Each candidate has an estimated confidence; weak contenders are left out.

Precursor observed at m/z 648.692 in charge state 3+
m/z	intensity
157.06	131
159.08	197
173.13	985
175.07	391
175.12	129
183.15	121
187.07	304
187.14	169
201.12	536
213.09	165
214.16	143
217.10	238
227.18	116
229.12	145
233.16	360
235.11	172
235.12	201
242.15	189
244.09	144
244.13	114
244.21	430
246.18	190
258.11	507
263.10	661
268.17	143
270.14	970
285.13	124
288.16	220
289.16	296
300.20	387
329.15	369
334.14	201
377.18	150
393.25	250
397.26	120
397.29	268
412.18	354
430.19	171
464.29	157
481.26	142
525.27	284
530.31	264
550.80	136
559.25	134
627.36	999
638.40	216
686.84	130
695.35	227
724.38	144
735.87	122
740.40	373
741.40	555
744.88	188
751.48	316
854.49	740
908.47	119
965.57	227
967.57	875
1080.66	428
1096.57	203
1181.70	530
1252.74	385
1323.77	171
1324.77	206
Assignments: 246.18 y2, 393.25 y3, 530.31 y4, 627.36 y5, 741.40 y6, 854.49 y7, 967.57 y8, 1080.66 y9, 1181.70 y10, 1252.74 y11, 1323.77 y12, 175.07 b2, 288.16 b3, 724.38 y6-NH3, 157.06 b2-H2O, 270.14 b3-H2O, 244.13 internal AAT, 258.11 internal DAA, 329.15 internal DAAA, 334.14 internal FDA, 481.26 internal PHFV, 1324.77 y12 13C
Hits:
#1 SSIFDAAATILLNPHFVK (very strong, 99%)
Modifications: none
Chemical formula: C91H142N22O25
Monoisotopic mass: 1943.0516 Da
Backbone bonds with an ion: 13 of 17
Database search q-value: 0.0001
Protein match: Glyceraldehyde-3-phosphate dehydrogenase (EHI_008200, C4LVR9)
Protein positions: 291-308
Protein's organism: Entamoeba histolytica
Residues the ladder does not order: F4-A6, V17-K18

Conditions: Sample from Entamoeba histolytica HM-1:IMSS. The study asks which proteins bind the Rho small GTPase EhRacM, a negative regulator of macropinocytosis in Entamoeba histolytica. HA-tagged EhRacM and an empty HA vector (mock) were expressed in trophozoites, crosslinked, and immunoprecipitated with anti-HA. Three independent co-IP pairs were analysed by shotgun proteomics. Conditions of this sample: strain: HM-1:IMSS; material: trophozoites; genotype: empty vector (pEhEx-HA mock); treatment: DSP crosslinking; medium: BIS medium; extract: anti-HA co-immunoprecipitation eluate. Proteins were subjected to digestion with trypsin. Instrument of acquisition: Orbitrap Fusion Lumos.